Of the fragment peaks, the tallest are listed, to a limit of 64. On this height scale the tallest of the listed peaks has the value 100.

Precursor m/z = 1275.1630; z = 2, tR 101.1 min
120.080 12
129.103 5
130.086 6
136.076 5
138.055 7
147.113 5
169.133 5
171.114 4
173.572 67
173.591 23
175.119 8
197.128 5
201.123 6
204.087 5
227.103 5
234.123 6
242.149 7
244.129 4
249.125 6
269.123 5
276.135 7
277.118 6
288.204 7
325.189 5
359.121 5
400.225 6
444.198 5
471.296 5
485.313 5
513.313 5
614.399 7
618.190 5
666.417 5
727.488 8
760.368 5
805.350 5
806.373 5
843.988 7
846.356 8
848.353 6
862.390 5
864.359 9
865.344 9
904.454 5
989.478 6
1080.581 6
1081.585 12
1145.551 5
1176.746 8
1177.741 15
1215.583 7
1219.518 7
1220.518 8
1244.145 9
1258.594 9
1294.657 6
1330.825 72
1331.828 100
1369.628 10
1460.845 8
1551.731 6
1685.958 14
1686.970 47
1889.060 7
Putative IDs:
#1 LAGTGLC[Methylthio]SDPEEPGPPAAIIVNLLR (high)
Calculated monoisotopic mass: 2548.3029 Da
Mass error: +3.3 ppm
Source protein: NLR family member X1 (Nlrx1, Q3TL44)
Species: Mus musculus
Order not fixed by the main ion series: L1-G3, T4-G5, C7-D9, P10-E12, P13-G14, P15-I19, V21-L23
Annotated peaks: 175.119 (y1), 242.149 (b3), 288.204 (y2), 325.189 (b4-H2O), 400.225 (b5), 513.313 (b6), 614.399 (y5), 727.488 (y6), 846.356 (b9-H2O), 864.359 (b9), 1176.746 (y11), 1219.518 (b12), 1220.518 (b12 isotope), 1330.825 (y13), 1331.828 (y13 isotope), 1685.958 (y16)

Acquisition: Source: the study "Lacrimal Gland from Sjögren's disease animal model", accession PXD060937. The specimen is from Mus musculus. Experimental condition: material: lacrimal gland; strain: NOR/LtJ (NOD-derived); health: Sjögren's disease model (dry eye); time: 38 weeks of age; extract: urea lysate, S-Trap tryptic digest. Enzymatic digestion was performed using trypsin. The spectra come from Orbitrap Fusion ETD, and fragmentation was by HCD.